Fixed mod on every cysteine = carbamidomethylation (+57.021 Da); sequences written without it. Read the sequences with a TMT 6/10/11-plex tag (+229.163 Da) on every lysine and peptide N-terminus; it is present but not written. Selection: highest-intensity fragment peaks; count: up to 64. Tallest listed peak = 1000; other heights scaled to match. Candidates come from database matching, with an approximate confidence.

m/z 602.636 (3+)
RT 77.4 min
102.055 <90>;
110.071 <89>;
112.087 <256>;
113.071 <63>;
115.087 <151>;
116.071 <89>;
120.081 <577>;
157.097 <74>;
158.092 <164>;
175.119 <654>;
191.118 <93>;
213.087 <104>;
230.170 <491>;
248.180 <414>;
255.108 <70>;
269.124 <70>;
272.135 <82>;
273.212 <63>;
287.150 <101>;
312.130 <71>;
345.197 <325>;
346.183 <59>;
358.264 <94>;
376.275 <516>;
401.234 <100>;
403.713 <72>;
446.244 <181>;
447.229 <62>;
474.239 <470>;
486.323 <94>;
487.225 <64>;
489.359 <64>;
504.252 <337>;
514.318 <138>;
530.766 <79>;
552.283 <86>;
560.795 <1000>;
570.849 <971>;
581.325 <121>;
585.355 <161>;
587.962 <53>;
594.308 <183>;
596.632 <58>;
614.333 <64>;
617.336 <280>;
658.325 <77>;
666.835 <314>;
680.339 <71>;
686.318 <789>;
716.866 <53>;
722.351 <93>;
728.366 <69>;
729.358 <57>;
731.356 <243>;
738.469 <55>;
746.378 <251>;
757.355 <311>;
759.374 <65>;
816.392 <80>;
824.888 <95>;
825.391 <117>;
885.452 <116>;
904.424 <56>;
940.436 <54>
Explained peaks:
ion	m/z
y1 +R	175.119
y3 +GN	346.183
y4 +T	447.229
y5 +G	504.252
y6 +L	617.336
y7 +E	746.378
y10^2 +AFR	560.795
y12^2 +PD	666.835
y13^2 +E	731.356
b1 +D	345.197
b2 +E	474.239
b4 +PD	686.318
b5 +A	757.355
b6 +F	904.424
b7^2 +R	530.766
b10^2 +ELG	680.339
b12^2 +TG	759.374
b13^2 +N	816.392
y1-NH3	158.092
y2-NH3	272.135
y5-NH3	487.225
y7-H2O	728.366
y7-NH3	729.358
y8-NH3	885.452
y10-NH3^2	552.283
y12-NH3^2	658.325
b11-NH3^2	722.351
a2	446.244
parent-H2O^3	596.632
PD internal	213.087
imm E	102.055
imm R-NH3	112.087
imm F	120.081
tag ion	230.170
Candidate peptides:
1. DEPDAFRELGTGNR, probability 99%
Calculated mass: 1804.8907 Da
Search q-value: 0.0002
Protein: Prolyl 4-hydroxylase subunit alpha-1 (P4ha1, Q60715)
Location: 436-449
Taxon: Mus musculus
Measured neutral mass: 1804.886 Da
Order not fixed by the main ion series: P3-D4

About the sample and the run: The sample is from Mus musculus. Sample details: material: primary lung fibroblasts; tmt channels: control, hypoosmotic, hyperosmotic, low temperature, high temperature (duplicates) mixed in one run. Enzyme: trypsin. Data were collected with HCD fragmentation on Q Exactive.